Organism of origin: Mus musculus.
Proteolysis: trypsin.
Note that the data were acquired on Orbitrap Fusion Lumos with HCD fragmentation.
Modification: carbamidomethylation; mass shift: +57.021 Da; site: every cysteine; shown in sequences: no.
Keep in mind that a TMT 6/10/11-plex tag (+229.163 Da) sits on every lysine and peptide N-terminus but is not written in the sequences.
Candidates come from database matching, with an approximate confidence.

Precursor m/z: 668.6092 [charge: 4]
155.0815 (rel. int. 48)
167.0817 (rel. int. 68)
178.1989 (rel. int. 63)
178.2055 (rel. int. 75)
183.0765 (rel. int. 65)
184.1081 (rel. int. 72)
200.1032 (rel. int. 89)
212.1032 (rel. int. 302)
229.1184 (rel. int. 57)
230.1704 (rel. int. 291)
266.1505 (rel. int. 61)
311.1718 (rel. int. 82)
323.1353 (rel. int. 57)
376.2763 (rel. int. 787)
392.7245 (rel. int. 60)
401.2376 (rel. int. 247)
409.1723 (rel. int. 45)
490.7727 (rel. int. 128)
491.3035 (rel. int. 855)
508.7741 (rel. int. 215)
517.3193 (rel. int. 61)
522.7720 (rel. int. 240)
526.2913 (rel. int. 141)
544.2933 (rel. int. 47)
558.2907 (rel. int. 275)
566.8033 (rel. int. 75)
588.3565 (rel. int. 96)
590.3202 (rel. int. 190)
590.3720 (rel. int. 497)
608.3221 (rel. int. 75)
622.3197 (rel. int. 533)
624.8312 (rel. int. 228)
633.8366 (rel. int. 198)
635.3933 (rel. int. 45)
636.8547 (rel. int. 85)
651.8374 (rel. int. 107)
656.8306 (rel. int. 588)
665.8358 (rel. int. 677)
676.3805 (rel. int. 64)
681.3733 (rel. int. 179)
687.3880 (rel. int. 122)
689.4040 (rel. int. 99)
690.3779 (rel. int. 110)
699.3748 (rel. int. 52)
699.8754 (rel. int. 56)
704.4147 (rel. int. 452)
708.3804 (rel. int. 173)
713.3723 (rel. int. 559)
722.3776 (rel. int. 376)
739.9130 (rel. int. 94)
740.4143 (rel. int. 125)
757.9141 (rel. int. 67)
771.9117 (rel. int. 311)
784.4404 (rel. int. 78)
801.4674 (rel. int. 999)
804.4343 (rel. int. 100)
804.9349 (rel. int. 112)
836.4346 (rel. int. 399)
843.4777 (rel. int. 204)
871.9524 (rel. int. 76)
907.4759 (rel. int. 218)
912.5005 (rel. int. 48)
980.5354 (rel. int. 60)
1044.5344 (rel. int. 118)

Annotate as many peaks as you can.
ion	m/z
y1 +K	376.28
y2 +D	491.30
y3 +V	590.37
y4 +N	704.41
y5 +P	801.47
y5(2+)	401.24
b3 +SSL	517.32
b4 +A	588.36
b5 +T	689.40
b6 +M[+15.9949]	836.43
b7 +A	907.48
b8 +H	1044.53
b8(2+)	522.77
b9(2+) +A	558.29
b10(2+) +Q	622.32
b11(2+) +S	665.84
b12(2+) +L	722.38
b13(2+) +V	771.91
b15(2+) +EA	871.95
y4-NH3	687.39
y5-NH3	784.44
y5-NH3(2+)	392.72
y6-NH3	912.50
b7-CH4SO	843.48
b8-CH4SO	980.54
b11-H2O(2+)	656.83
b12-H2O(2+)	713.37
PN-CO internal	184.11
AQ internal	200.10
PN internal	212.10
VE internal	229.12
PNV internal	311.17
intact tag	230.17

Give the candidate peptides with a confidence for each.
SSLATM[+15.9949]AHAQSLVEAQPNVDK
Match confidence: 0.99
Other contenders: none